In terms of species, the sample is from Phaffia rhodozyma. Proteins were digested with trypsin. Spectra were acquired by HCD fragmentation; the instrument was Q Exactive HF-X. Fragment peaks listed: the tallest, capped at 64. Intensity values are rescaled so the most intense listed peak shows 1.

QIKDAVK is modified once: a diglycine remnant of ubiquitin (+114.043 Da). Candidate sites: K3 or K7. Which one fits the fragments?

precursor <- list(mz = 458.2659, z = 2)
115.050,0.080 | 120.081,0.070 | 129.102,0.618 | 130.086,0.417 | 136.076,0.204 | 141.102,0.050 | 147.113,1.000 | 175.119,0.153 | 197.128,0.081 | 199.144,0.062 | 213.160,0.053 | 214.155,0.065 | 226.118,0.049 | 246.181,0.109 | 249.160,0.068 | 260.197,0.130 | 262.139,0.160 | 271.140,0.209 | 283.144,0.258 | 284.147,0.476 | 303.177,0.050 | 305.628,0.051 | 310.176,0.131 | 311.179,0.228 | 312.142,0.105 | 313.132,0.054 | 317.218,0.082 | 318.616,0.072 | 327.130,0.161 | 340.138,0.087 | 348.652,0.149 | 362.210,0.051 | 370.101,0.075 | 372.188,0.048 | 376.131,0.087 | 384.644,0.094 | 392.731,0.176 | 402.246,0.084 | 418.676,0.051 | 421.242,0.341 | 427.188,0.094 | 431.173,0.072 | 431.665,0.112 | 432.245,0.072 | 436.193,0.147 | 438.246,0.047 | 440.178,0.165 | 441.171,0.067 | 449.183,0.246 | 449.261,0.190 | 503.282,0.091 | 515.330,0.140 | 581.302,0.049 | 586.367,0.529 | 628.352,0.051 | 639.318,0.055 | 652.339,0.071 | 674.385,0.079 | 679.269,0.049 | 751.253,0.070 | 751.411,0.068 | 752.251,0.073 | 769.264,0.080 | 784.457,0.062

K3, not K7, is consistent with y1+ at 147.113, y2+ at 246.181 and y3+ at 317.218. The modification is placed on K3, which gives QIK[GG]DAVK.

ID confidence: confident
Assignments: {"129.102": "y1-H2O+", "130.086": "y1-NH3+", "147.113": "y1+", "214.155": "a2+", "246.181": "y2+", "317.218": "y3+", "432.245": "y4+", "449.261": "parent-H2O++", "581.302": "b4-H2O+", "652.339": "b5-H2O+", "674.385": "y5+", "751.411": "b6-H2O+"}